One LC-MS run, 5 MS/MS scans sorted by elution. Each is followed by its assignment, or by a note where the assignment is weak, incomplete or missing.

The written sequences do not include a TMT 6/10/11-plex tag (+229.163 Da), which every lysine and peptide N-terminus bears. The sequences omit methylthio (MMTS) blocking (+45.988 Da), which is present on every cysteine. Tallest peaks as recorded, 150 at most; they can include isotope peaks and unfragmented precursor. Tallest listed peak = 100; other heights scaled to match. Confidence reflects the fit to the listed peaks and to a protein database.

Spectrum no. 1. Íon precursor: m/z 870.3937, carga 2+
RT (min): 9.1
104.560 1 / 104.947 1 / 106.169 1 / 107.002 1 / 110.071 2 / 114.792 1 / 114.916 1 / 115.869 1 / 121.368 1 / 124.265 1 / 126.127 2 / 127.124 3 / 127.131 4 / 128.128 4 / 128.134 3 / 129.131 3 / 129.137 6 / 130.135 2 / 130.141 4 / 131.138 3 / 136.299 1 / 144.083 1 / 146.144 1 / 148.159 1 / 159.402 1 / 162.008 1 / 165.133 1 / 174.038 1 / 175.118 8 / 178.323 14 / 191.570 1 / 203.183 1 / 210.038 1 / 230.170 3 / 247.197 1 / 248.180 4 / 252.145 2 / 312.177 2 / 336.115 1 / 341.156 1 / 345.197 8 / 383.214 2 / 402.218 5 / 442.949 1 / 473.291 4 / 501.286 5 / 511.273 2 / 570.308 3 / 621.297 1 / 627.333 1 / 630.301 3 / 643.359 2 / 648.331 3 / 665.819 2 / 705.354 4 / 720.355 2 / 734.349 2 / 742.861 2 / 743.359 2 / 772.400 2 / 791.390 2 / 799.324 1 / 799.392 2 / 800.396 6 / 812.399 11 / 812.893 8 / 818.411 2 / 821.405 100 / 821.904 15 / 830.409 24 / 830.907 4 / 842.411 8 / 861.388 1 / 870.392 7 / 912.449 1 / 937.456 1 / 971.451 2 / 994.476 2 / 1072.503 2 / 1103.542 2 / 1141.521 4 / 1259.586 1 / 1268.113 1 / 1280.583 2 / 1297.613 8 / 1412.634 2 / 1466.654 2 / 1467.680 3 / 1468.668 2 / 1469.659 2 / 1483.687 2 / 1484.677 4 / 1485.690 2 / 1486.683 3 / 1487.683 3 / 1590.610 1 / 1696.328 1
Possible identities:
1) DGVS[+79.9663]TEHGHQAHR, 0.98
Share of listed intensity explained: 64%
Protein match: Histidine-rich calcium-binding protein (Hrc, Q9WVE4)
Protein positions: 225-237
Interpreted peaks: 821.405 -> precursor-H3PO4^2 | 821.904 -> precursor-H3PO4^2+i | 1297.613 -> y12-H3PO4 | 175.118 -> y1 | 345.197 -> b1 | 842.411 -> y7 | 870.392 -> precursor^2 | 129.137 -> reporter | 800.396 -> b6-H3PO4 | 501.286 -> b3 | 402.218 -> b2 | 473.291 -> a3 | 128.128 -> reporter | 127.131 -> reporter | 130.141 -> reporter | 1141.521 -> y10-H3PO4 | 705.354 -> y6 | 129.131 -> reporter | 128.134 -> reporter | 1467.680 -> b12-H3PO4 | 570.308 -> b4-H3PO4 | 630.301 -> b10-H3PO4^2 | 230.170 -> intact tag | 127.124 -> reporter | 131.138 -> reporter | 648.331 -> y5 | 665.819 -> b11-H3PO4^2 | 126.127 -> reporter | 312.177 -> y2 | 1072.503 -> y9 | 130.135 -> reporter | 971.451 -> y8 | 994.476 -> b8-H3PO4 | 734.349 -> b12-H3PO4^2 | 383.214 -> y3 | 511.273 -> y4 | 110.071 -> immonium H | 861.388 -> precursor-H2O^2 | 937.456 -> b7-H3PO4 | 1259.586 -> b10-H3PO4

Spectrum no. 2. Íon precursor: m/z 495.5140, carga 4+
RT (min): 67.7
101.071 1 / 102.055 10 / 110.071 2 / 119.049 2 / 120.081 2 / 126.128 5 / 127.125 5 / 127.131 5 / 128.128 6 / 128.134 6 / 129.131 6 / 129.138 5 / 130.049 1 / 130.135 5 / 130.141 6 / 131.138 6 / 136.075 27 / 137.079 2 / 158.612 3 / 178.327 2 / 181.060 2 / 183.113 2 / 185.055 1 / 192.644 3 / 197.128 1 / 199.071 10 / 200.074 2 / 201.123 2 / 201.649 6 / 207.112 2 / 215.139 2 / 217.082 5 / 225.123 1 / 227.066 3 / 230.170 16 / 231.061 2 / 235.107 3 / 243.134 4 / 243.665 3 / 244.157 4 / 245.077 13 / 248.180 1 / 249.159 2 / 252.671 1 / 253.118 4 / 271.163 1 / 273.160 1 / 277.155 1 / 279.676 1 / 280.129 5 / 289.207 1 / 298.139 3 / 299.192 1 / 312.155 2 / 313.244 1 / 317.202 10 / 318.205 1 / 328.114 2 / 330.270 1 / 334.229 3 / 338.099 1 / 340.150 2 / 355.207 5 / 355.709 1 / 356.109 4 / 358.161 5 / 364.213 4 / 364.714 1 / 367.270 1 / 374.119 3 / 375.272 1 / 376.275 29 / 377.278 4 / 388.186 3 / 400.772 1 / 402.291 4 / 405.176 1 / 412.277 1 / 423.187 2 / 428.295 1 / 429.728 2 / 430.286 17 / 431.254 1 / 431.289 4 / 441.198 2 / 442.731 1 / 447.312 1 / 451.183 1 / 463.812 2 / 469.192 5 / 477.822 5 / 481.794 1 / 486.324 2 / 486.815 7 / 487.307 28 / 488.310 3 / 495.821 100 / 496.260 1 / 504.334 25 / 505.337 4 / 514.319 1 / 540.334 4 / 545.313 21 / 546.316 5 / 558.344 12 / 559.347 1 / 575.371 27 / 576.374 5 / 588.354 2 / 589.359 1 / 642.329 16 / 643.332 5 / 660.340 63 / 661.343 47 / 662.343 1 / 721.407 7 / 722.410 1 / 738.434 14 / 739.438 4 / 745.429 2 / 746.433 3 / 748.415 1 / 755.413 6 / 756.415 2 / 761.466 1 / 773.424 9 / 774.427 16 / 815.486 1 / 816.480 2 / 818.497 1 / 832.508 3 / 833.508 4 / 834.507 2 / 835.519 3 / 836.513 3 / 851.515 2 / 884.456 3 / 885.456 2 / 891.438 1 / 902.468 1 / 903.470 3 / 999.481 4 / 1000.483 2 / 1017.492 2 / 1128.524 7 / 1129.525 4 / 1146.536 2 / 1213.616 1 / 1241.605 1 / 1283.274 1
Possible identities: none found

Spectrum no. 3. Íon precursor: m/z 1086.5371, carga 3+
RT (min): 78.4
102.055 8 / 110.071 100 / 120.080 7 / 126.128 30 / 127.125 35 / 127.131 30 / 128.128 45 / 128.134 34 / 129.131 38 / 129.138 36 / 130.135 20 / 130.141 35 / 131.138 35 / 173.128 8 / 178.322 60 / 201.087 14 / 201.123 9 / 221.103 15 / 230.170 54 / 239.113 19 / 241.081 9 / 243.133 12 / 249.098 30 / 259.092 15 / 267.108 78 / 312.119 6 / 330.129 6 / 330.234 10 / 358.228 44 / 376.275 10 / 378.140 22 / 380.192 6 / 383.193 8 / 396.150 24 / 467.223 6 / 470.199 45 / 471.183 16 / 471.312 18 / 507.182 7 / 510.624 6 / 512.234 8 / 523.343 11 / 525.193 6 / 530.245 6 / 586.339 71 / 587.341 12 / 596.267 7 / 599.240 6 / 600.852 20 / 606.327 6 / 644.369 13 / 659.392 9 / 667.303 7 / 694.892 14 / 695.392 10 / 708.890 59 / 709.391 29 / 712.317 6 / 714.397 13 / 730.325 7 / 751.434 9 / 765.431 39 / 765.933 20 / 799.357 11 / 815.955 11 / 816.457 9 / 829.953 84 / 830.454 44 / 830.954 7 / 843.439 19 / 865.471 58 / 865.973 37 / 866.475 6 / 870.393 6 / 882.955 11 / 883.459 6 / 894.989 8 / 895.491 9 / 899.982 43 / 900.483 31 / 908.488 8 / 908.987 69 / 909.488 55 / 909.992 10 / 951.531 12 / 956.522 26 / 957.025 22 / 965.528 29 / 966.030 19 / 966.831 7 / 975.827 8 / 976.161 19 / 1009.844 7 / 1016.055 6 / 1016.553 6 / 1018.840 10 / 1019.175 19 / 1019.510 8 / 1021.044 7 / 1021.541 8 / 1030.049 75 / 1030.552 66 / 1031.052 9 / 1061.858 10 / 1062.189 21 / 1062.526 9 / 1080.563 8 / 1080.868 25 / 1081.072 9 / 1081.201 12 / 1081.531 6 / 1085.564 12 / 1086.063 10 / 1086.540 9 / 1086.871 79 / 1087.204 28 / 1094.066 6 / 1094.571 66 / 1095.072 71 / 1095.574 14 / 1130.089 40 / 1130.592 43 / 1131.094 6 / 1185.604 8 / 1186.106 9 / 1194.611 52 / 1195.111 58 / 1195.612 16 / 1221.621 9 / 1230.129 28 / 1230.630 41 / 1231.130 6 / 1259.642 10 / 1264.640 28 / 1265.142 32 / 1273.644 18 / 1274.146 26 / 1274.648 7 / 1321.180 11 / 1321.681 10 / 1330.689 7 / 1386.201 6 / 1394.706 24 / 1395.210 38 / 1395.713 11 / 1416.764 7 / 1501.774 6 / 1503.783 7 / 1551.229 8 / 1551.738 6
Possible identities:
1) QIDQEKSELQASLEEAEASLEHEEG, 0.99
Share of listed intensity explained: 39%
Protein match: Myosin-4 (Myh4, Q5SX39)
Protein positions: 1536-1560
Interpreted peaks: 110.071 -> immonium H | 586.339 -> b3 | 708.890 -> b8^2 | 230.170 -> intact tag | 128.128 -> reporter | 358.228 -> b1 | 899.982 -> b12-NH3^2 | 765.431 -> b9^2 | 129.131 -> reporter | 129.138 -> reporter | 130.141 -> reporter | 127.125 -> reporter | 131.138 -> reporter | 128.134 -> reporter | 1265.142 -> b19-NH3^2+i | 900.483 -> b12-NH3^2+i | 127.131 -> reporter | 126.128 -> reporter | 709.391 -> b8^2+i | 1264.640 -> b19-NH3^2 | 956.522 -> b13-NH3^2 | 1080.868 -> precursor-NH3^3 | 396.150 -> internal EHE | 378.140 -> internal EHE-H2O | 957.025 -> b13-NH3^2+i | 600.852 -> b6^2 | 765.933 -> b9^2+i | 130.135 -> reporter | 843.439 -> b5 | 471.312 -> b2 | 471.183 -> y4 | 644.369 -> b7^2 | 714.397 -> b4 | 1081.201 -> precursor-NH3^3+i | 587.341 -> b3+i | 1321.180 -> b20-NH3^2 | 1321.681 -> b20-NH3^2+i | 330.234 -> a1 | 1186.106 -> b17-NH3^2+i | 1086.540 -> precursor^3 | 102.055 -> immonium E | 908.488 -> b12^2 | 1021.541 -> b14-NH3^2+i | 1185.604 -> b17-NH3^2 | 1416.764 -> b8 | 1021.044 -> b14-NH3^2 | 380.192 -> internal LEH | 467.223 -> internal SLEH | 330.129 -> internal EEA | 1081.531 -> precursor-NH3^3+2i | 525.193 -> internal EHEE | 312.119 -> internal EEA-H2O

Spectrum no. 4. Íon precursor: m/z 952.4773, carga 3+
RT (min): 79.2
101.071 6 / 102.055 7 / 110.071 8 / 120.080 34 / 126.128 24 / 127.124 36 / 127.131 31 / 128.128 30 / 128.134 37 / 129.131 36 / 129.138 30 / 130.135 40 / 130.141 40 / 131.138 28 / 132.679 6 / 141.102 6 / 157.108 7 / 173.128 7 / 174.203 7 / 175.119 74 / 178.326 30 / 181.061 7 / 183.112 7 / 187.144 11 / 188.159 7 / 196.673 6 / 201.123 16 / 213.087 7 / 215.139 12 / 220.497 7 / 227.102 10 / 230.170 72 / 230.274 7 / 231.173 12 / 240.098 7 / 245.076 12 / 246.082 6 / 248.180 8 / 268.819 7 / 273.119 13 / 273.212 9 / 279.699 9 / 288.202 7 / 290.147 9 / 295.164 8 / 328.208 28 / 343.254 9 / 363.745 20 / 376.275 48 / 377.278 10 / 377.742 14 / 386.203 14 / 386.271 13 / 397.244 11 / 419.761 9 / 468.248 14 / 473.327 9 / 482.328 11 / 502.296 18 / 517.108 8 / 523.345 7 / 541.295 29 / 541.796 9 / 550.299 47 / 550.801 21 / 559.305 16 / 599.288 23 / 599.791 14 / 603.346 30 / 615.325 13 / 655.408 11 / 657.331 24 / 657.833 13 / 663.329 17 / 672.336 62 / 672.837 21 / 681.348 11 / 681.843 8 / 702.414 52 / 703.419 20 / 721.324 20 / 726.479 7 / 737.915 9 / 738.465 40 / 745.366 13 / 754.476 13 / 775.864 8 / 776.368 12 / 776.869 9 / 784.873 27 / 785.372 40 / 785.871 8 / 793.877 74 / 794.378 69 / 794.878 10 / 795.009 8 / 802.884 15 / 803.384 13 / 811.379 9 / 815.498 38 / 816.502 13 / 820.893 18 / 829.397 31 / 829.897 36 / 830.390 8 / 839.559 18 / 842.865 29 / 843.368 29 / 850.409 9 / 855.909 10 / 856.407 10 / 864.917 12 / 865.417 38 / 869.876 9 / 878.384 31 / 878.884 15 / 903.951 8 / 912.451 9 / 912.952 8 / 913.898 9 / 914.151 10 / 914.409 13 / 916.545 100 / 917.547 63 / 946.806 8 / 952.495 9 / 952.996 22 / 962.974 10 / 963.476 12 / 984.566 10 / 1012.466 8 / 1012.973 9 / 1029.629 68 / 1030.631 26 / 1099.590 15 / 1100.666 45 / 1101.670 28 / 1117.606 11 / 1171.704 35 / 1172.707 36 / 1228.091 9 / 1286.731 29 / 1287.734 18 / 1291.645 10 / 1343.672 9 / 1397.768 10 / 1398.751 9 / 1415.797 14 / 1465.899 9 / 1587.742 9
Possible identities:
1) RLSS[+79.9663]VTEDEDQDAALTIVTVLDR, 0.70
2) RLS[+79.9663]SVTEDEDQDAALTIVTVLDR, 0.25
Protein match: Caveolae-associated protein 4 (Cavin4, A2AMM0)
Protein positions: 17-39
Interpreted peaks, taking the likeliest candidate: 916.545 -> y8 | 175.119 -> y1 | 793.877 -> b12-H3PO4^2 | 230.170 -> intact tag | 794.378 -> b12-H3PO4^2+i | 1029.629 -> y9 | 917.547 -> y8+i | 672.336 -> b10-H3PO4^2 | 702.414 -> y6 | 550.299 -> b8-H3PO4^2 | 1100.666 -> y10 | 130.141 -> reporter | 130.135 -> reporter | 815.498 -> y7 | 128.134 -> reporter | 129.131 -> reporter | 127.124 -> reporter | 829.897 -> b13-H3PO4^2+i | 1172.707 -> y11+i | 1171.704 -> y11 | 878.384 -> b13^2 | 829.397 -> b13-H3PO4^2 | 127.131 -> reporter | 128.128 -> reporter | 129.138 -> reporter | 603.346 -> y5 | 843.368 -> b12^2+i | 842.865 -> b12^2 | 1286.731 -> y12 | 131.138 -> reporter | 328.208 -> b4-H3PO4^2 | 1101.670 -> y10+i | 1030.631 -> y9+i | 126.128 -> reporter | 599.288 -> b8^2 | 672.837 -> b10-H3PO4^2+i | 550.801 -> b8-H3PO4^2+i | 703.419 -> y6+i | 721.324 -> b10^2 | 502.296 -> y4 | 1287.734 -> y12+i | 201.123 -> internal LS | 878.884 -> b13^2+i | 1099.590 -> b8-H3PO4 | 377.742 -> b5-H3PO4^2 | 386.203 -> y3-NH3 | 599.791 -> b8^2+i | 468.248 -> b6-H2O^2 | 386.271 -> b1 | 816.502 -> y7+i | 273.119 -> y2-NH3 | 754.476 -> b5-H3PO4 | 864.917 -> b14-H3PO4^2 | 215.139 -> internal LT | 245.076 -> internal ED | 231.173 -> intact tag+i | 187.144 -> internal LT-CO | 655.408 -> b4-H3PO4 | 482.328 -> b2-NH3 | 984.566 -> b7-H3PO4 | 794.878 -> b12-H3PO4^2+2i | 1397.768 -> y13-NH3 | 1343.672 -> b10-H3PO4 | 913.898 -> b14^2 | 290.147 -> y2 | 869.876 -> b13-NH3^2 | 946.806 -> precursor-NH3^3 | 183.112 -> internal LS-H2O | 173.128 -> internal LS-CO | 102.055 -> immonium E | 157.108 -> y1-H2O | 101.071 -> immonium Q

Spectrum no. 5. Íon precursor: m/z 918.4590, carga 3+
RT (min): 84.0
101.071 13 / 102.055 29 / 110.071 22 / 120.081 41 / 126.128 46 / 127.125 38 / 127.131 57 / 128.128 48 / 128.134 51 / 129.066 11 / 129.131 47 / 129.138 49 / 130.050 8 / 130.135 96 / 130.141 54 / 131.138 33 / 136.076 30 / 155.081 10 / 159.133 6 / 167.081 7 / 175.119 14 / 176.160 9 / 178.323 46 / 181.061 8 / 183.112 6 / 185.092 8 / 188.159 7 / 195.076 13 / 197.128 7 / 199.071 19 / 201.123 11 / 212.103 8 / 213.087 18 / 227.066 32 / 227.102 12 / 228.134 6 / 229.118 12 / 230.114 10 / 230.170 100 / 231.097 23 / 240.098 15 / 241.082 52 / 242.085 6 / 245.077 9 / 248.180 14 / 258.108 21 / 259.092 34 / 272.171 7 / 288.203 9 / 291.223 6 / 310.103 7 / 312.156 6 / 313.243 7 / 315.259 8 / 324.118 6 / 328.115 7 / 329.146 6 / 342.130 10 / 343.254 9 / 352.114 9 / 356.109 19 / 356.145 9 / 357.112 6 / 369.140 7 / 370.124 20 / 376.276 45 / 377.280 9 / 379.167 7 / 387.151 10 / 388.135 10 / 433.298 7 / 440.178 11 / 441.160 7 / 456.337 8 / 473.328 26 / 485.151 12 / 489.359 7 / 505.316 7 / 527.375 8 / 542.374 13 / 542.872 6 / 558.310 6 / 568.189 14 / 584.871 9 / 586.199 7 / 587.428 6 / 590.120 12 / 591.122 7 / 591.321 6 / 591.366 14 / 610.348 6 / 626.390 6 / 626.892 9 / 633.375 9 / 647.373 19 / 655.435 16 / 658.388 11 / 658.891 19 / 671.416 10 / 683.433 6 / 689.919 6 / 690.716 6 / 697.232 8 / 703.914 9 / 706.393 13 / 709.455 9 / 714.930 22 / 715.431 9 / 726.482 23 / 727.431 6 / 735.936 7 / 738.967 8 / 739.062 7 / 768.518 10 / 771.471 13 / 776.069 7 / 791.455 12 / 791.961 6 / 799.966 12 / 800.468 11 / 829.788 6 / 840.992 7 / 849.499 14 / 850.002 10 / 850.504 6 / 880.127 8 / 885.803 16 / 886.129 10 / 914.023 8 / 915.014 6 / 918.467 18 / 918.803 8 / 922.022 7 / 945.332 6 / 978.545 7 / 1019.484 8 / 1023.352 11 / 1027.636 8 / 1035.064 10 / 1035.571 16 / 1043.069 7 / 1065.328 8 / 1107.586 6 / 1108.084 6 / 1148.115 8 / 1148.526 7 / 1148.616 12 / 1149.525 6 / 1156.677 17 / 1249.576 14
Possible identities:
1) ILAQITGTEHLT[+79.9663]ESEN[+0.9840]DNTK, 0.90
Share of listed intensity explained: 41%
Protein match: PDZ and LIM domain protein 5 (Pdlim5, Q8CI51)
Protein positions: 285-304
Interpreted peaks: 230.170 -> intact tag | 130.135 -> reporter | 127.131 -> reporter | 130.141 -> reporter | 128.134 -> reporter | 129.138 -> reporter | 128.128 -> reporter | 129.131 -> reporter | 126.128 -> reporter | 376.276 -> y1 | 127.125 -> reporter | 131.138 -> reporter | 102.055 -> immonium E | 110.071 -> immonium H | 647.373 -> b10^2 | 1156.677 -> b9 | 885.803 -> precursor-H3PO4^3 | 655.435 -> b4 | 591.366 -> y3 | 1249.576 -> y9-H3PO4 | 101.071 -> immonium Q | 706.393 -> y4 | 768.518 -> b5 | 377.280 -> y1+i | 703.914 -> b11^2 | 343.254 -> b1 | 315.259 -> a1 | 1027.636 -> b8 | 527.375 -> b3 | 1019.484 -> y7-H2O | 456.337 -> b2 | 1148.526 -> y8-H2O | 1149.525 -> y8-H2O+i

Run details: This sample is of Mus musculus origin. Sample conditions: strain: C57BL/6J; material: quadriceps muscle; extract: TiO2 phosphopeptide enrichment (acetyl-lysine flow-through); sex: female; mixed groups: young, aged, aged + Corylin, pooled reference. The enzyme used for digestion was trypsin. Which instrument? Orbitrap Fusion Lumos.